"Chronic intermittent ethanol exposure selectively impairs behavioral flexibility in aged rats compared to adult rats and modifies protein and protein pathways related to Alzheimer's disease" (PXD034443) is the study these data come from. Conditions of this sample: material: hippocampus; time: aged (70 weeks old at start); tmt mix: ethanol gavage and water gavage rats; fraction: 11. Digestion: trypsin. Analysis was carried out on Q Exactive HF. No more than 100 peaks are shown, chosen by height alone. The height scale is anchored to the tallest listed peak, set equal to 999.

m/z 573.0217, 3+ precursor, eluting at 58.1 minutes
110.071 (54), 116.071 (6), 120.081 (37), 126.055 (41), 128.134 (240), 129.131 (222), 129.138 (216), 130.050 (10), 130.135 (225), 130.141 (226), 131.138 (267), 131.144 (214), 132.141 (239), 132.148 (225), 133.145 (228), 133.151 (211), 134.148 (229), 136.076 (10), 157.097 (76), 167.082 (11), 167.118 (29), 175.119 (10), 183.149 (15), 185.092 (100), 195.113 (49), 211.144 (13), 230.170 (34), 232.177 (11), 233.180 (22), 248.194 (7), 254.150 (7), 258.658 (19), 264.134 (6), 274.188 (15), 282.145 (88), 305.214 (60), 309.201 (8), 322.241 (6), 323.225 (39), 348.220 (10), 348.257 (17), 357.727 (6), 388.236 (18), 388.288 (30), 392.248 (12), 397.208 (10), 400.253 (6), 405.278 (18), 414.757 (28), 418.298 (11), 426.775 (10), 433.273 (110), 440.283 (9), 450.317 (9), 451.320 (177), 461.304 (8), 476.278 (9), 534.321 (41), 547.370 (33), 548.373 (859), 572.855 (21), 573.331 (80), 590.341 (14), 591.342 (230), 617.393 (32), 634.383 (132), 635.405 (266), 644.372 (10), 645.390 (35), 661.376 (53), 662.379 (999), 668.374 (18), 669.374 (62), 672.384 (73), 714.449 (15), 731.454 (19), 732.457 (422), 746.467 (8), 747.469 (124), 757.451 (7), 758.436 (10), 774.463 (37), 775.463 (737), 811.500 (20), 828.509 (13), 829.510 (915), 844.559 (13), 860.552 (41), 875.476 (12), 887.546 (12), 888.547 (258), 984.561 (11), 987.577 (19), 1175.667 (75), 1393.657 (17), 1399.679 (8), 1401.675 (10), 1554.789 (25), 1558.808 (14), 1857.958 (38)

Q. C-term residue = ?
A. The residue is lysine (K).

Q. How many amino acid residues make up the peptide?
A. 11 residues in total.

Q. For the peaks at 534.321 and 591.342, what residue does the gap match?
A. The spacing comes out at 57.021. That corresponds to glycine (G), residue mass 57.021.

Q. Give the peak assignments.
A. y1 +K[+304.2071] (451.320); y2 +P (548.373); y3 +S (635.405); y4 +P (732.457); y5 +P (829.510); b1 +[+304.2071]-Q (433.273); b2 +T (534.321); b3 +G (591.342); b4 +A (662.379); b5 +I (775.463); b6 +L (888.547); y3-H2O (617.393); y3-H2O++ (309.201); y4-H2O (714.449); y4-H2O++ (357.727); y5-H2O (811.500); y10-NH3++ (634.383); b4-H2O (644.372); b5-H2O (757.451); b5-NH3 (758.436); a1 (405.278); a5 (747.469); a6 (860.552); internal-PS-CO (157.097); internal-PS-H2O (167.082); internal-PP-CO (167.118); internal-LP-CO (183.149); internal-PS (185.092); internal-PP (195.113); internal-LP (211.144); internal-PPS-H2O (264.134); internal-PPS (282.145); cleaved tag (305.214); tag reporter (128.134); tag reporter (129.131); tag reporter (129.138); tag reporter (130.135); tag reporter (130.141); tag reporter (131.138); tag reporter (131.144); tag reporter (132.141); tag reporter (132.148); tag reporter (133.145); tag reporter (133.151); tag reporter (134.148)

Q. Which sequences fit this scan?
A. [+304.2071]-QTGAILPPSPK[+304.2071]
Certainty: 99%

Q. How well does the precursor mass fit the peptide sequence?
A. Error +0.1 ppm vs. calculated m/z 573.0216.

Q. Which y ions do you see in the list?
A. y1, y2, y3, y4 and y5.

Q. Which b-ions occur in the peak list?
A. b1, b2, b3, b4, b5 and b6.

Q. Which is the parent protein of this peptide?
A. Dihydrolipoamide acetyltransferase component of pyruvate dehydrogenase complex (Dbt, F7EMY8), residues 212 to 222.